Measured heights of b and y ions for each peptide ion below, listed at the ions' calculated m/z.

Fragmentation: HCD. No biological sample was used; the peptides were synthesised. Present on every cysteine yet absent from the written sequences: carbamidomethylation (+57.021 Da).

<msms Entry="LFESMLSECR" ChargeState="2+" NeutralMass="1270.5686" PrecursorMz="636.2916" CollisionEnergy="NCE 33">
<peakList>
<ion mz="175.119" intensity="8" ann="y1+"/>
<ion mz="261.160" intensity="29" ann="b2+"/>
<ion mz="335.150" intensity="23" ann="y2+"/>
<ion mz="390.202" intensity="5" ann="b3+"/>
<ion mz="464.192" intensity="8" ann="y3+"/>
<ion mz="477.234" intensity="2" ann="b4+"/>
<ion mz="551.224" intensity="45" ann="y4+"/>
<ion mz="608.275" intensity="1" ann="b5+"/>
<ion mz="664.308" intensity="45" ann="y5+"/>
<ion mz="795.349" intensity="26" ann="y6+"/>
<ion mz="882.381" intensity="76" ann="y7+"/>
<ion mz="1011.423" intensity="100" ann="y8+"/>
<ion mz="1158.492" intensity="20" ann="y9+"/>
</peakList>
</msms>

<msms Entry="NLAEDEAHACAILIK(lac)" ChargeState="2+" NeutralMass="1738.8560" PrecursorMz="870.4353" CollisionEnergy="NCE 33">
<peakList>
<ion mz="110.071" intensity="8" ann="immonium H"/>
<ion mz="219.134" intensity="100" ann="y1+"/>
<ion mz="228.134" intensity="24" ann="b2+"/>
<ion mz="299.171" intensity="9" ann="b3+"/>
<ion mz="332.218" intensity="54" ann="y2+"/>
<ion mz="428.214" intensity="4" ann="b4+"/>
<ion mz="445.302" intensity="5" ann="y3+"/>
<ion mz="743.321" intensity="4" ann="b7+"/>
<ion mz="880.380" intensity="10" ann="b8+"/>
<ion mz="951.417" intensity="16" ann="b9+"/>
</peakList>
</msms>

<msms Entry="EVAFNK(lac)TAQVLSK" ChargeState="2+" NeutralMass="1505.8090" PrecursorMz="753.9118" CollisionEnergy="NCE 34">
<peakList>
<ion mz="147.113" intensity="45" ann="y1+"/>
<ion mz="229.118" intensity="68" ann="b2+"/>
<ion mz="234.145" intensity="70" ann="y2+"/>
<ion mz="300.155" intensity="37" ann="b3+"/>
<ion mz="347.229" intensity="59" ann="y3+"/>
<ion mz="446.297" intensity="43" ann="y4+"/>
<ion mz="467.237" intensity="3" ann="b8++"/>
<ion mz="473.782" intensity="5" ann="y8++"/>
<ion mz="530.803" intensity="6" ann="y9++"/>
<ion mz="561.267" intensity="3" ann="b5+"/>
<ion mz="574.356" intensity="23" ann="y5+"/>
<ion mz="604.338" intensity="4" ann="y10++"/>
<ion mz="645.393" intensity="52" ann="y6+"/>
<ion mz="746.441" intensity="100" ann="y7+"/>
<ion mz="761.383" intensity="3" ann="b6+"/>
<ion mz="933.468" intensity="7" ann="b8+"/>
<ion mz="946.557" intensity="49" ann="y8+"/>
<ion mz="1060.600" intensity="65" ann="y9+"/>
<ion mz="1207.668" intensity="33" ann="y10+"/>
<ion mz="1278.705" intensity="35" ann="y11+"/>
<ion mz="1377.774" intensity="7" ann="y12+"/>
</peakList>
</msms>

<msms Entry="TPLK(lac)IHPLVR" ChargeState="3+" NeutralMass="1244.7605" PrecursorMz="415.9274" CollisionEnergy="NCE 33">
<peakList>
<ion mz="175.119" intensity="19" ann="y1+"/>
<ion mz="199.108" intensity="4" ann="b2+"/>
<ion mz="242.666" intensity="29" ann="y4++"/>
<ion mz="274.187" intensity="10" ann="y2+"/>
<ion mz="311.195" intensity="13" ann="y5++"/>
<ion mz="312.192" intensity="1" ann="b3+"/>
<ion mz="367.737" intensity="2" ann="y6++"/>
<ion mz="387.271" intensity="21" ann="y3+"/>
<ion mz="467.795" intensity="22" ann="y7++"/>
<ion mz="484.324" intensity="100" ann="y4+"/>
<ion mz="512.308" intensity="3" ann="b4+"/>
<ion mz="524.337" intensity="31" ann="y8++"/>
<ion mz="572.864" intensity="5" ann="y9++"/>
<ion mz="621.383" intensity="45" ann="y5+"/>
<ion mz="625.392" intensity="1" ann="b5+"/>
<ion mz="734.467" intensity="38" ann="y6+"/>
<ion mz="934.583" intensity="16" ann="y7+"/>
<ion mz="1047.667" intensity="5" ann="y8+"/>
</peakList>
</msms>

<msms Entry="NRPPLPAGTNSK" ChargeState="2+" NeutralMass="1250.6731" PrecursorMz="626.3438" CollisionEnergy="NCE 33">
<peakList>
<ion mz="147.113" intensity="24" ann="y1+"/>
<ion mz="234.145" intensity="35" ann="y2+"/>
<ion mz="271.151" intensity="83" ann="b2+"/>
<ion mz="348.188" intensity="27" ann="y3+"/>
<ion mz="491.272" intensity="14" ann="y10++"/>
<ion mz="506.257" intensity="16" ann="y5+"/>
<ion mz="578.341" intensity="100" ann="b5+"/>
<ion mz="674.347" intensity="55" ann="y7+"/>
<ion mz="746.431" intensity="29" ann="b7+"/>
<ion mz="787.431" intensity="7" ann="y8+"/>
<ion mz="803.452" intensity="21" ann="b8+"/>
<ion mz="904.500" intensity="15" ann="b9+"/>
<ion mz="981.536" intensity="81" ann="y10+"/>
<ion mz="1018.543" intensity="31" ann="b10+"/>
<ion mz="1105.575" intensity="10" ann="b11+"/>
</peakList>
</msms>

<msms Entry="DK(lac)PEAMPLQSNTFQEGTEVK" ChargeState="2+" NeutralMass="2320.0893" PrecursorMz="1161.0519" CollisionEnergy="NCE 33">
<peakList>
<ion mz="316.150" intensity="37" ann="b2+"/>
<ion mz="533.293" intensity="31" ann="y5+"/>
<ion mz="613.283" intensity="38" ann="b5+"/>
<ion mz="1239.585" intensity="45" ann="y11+"/>
<ion mz="1577.781" intensity="100" ann="y14+"/>
</peakList>
</msms>

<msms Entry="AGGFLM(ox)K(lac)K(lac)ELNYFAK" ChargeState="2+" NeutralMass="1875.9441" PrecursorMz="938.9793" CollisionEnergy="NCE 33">
<peakList>
<ion mz="129.066" intensity="10" ann="b2+"/>
<ion mz="147.113" intensity="88" ann="y1+"/>
<ion mz="186.087" intensity="28" ann="b3+"/>
<ion mz="218.150" intensity="53" ann="y2+"/>
<ion mz="333.156" intensity="36" ann="b4+"/>
<ion mz="365.218" intensity="74" ann="y3+"/>
<ion mz="528.282" intensity="41" ann="y4+"/>
<ion mz="642.325" intensity="48" ann="y5+"/>
<ion mz="675.342" intensity="13" ann="b11++"/>
<ion mz="755.409" intensity="53" ann="y6+"/>
<ion mz="865.927" intensity="31" ann="b14++"/>
<ion mz="884.451" intensity="80" ann="y7+"/>
<ion mz="1084.567" intensity="100" ann="y8+"/>
<ion mz="1284.683" intensity="67" ann="y9+"/>
<ion mz="1431.719" intensity="36" ann="y10+"/>
</peakList>
</msms>

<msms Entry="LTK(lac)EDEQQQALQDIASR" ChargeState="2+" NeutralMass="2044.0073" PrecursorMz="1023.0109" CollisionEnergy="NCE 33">
<peakList>
<ion mz="175.119" intensity="36" ann="y1+"/>
<ion mz="215.139" intensity="6" ann="b2+"/>
<ion mz="262.151" intensity="43" ann="y2+"/>
<ion mz="333.188" intensity="92" ann="y3+"/>
<ion mz="415.255" intensity="18" ann="b3+"/>
<ion mz="446.272" intensity="78" ann="y4+"/>
<ion mz="544.298" intensity="19" ann="b4+"/>
<ion mz="561.299" intensity="70" ann="y5+"/>
<ion mz="659.325" intensity="17" ann="b5+"/>
<ion mz="689.358" intensity="88" ann="y6+"/>
<ion mz="788.367" intensity="12" ann="b6+"/>
<ion mz="802.442" intensity="77" ann="y7+"/>
<ion mz="873.479" intensity="100" ann="y8+"/>
<ion mz="916.426" intensity="9" ann="b7+"/>
<ion mz="1001.537" intensity="79" ann="y9+"/>
<ion mz="1044.484" intensity="8" ann="b8+"/>
<ion mz="1129.596" intensity="77" ann="y10+"/>
<ion mz="1172.543" intensity="4" ann="b9+"/>
<ion mz="1243.580" intensity="8" ann="b10+"/>
<ion mz="1257.655" intensity="53" ann="y11+"/>
<ion mz="1386.697" intensity="39" ann="y12+"/>
<ion mz="1484.723" intensity="18" ann="b12+"/>
<ion mz="1501.724" intensity="62" ann="y13+"/>
<ion mz="1630.767" intensity="48" ann="y14+"/>
<ion mz="1830.883" intensity="7" ann="y15+"/>
</peakList>
</msms>

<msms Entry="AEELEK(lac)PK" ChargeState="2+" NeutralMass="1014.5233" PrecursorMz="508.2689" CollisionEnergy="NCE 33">
<peakList>
<ion mz="147.113" intensity="80" ann="y1+"/>
<ion mz="201.087" intensity="94" ann="b2+"/>
<ion mz="244.166" intensity="92" ann="y2+"/>
<ion mz="330.130" intensity="22" ann="b3+"/>
<ion mz="343.708" intensity="5" ann="y5++"/>
<ion mz="444.282" intensity="57" ann="y3+"/>
<ion mz="573.324" intensity="44" ann="y4+"/>
<ion mz="686.408" intensity="54" ann="y5+"/>
<ion mz="815.451" intensity="100" ann="y6+"/>
<ion mz="944.494" intensity="6" ann="y7+"/>
</peakList>
</msms>

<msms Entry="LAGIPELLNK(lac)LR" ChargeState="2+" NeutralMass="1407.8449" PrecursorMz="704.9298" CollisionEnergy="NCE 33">
<peakList>
<ion mz="175.119" intensity="8" ann="y1+"/>
<ion mz="185.128" intensity="13" ann="b2+"/>
<ion mz="242.150" intensity="38" ann="b3+"/>
<ion mz="288.203" intensity="2" ann="y2+"/>
<ion mz="355.234" intensity="3" ann="b4+"/>
<ion mz="488.319" intensity="2" ann="y3+"/>
<ion mz="527.816" intensity="9" ann="y8++"/>
<ion mz="602.362" intensity="4" ann="y4+"/>
<ion mz="715.446" intensity="8" ann="y5+"/>
<ion mz="828.530" intensity="12" ann="y6+"/>
<ion mz="957.573" intensity="5" ann="y7+"/>
<ion mz="1054.625" intensity="100" ann="y8+"/>
<ion mz="1224.731" intensity="4" ann="y10+"/>
</peakList>
</msms>

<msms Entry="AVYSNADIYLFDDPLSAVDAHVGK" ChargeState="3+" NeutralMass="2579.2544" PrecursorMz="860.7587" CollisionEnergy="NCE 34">
<peakList>
<ion mz="147.113" intensity="65" ann="y1+"/>
<ion mz="171.113" intensity="58" ann="b2+"/>
<ion mz="204.134" intensity="30" ann="y2+"/>
<ion mz="440.262" intensity="40" ann="y4+"/>
<ion mz="511.299" intensity="47" ann="y5+"/>
<ion mz="626.326" intensity="24" ann="y6+"/>
<ion mz="725.394" intensity="37" ann="y7+"/>
<ion mz="796.431" intensity="36" ann="y8+"/>
<ion mz="883.463" intensity="96" ann="y9+"/>
<ion mz="996.547" intensity="43" ann="y10+"/>
<ion mz="1093.600" intensity="100" ann="y11+"/>
</peakList>
</msms>